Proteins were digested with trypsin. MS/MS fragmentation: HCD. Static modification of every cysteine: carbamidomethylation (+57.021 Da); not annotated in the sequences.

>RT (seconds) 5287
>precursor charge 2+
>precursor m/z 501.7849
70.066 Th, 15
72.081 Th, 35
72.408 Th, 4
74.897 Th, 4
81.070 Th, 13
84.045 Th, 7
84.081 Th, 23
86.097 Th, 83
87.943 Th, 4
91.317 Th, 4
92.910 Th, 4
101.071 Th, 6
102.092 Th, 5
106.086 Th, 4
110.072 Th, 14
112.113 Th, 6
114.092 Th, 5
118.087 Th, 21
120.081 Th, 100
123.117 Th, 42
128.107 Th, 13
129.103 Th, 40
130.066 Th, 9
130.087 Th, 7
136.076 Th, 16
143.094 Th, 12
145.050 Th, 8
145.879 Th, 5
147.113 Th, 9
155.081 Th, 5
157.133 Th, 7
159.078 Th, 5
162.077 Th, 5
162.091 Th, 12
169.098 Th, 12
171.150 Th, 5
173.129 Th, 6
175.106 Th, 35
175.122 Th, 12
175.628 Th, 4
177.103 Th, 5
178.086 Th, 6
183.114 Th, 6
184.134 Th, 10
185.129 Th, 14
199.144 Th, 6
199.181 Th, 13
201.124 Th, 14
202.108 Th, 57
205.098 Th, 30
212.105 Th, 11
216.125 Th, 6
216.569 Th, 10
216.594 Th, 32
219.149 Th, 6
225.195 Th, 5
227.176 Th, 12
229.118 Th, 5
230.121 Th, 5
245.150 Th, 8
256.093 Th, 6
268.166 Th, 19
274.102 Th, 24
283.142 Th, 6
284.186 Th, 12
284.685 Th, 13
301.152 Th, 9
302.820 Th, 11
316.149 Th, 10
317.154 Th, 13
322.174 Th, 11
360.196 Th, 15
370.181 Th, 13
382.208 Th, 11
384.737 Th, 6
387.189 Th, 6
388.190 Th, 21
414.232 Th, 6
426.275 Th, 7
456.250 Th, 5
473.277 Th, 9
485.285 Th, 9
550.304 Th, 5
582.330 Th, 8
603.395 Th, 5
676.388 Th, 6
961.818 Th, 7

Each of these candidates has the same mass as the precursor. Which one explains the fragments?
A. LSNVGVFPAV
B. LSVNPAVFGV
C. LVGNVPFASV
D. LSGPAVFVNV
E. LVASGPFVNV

Option B. b and y ions matched in the spectrum: 3 for A, 6 for B, 1 for C, 2 for D and 1 for E.

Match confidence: 0.99
Fragment ions: 120.081 imm F; 86.097 imm L/I; 175.106 y2; 72.081 imm V; 118.087 y1; 268.166 internal PAV; 70.066 imm P; 201.124 b2; 322.174 y3; 382.208 internal VNPA; 301.152 internal SVN; 582.330 b6; 173.129 a2; 414.232 b4; 183.114 b2-H2O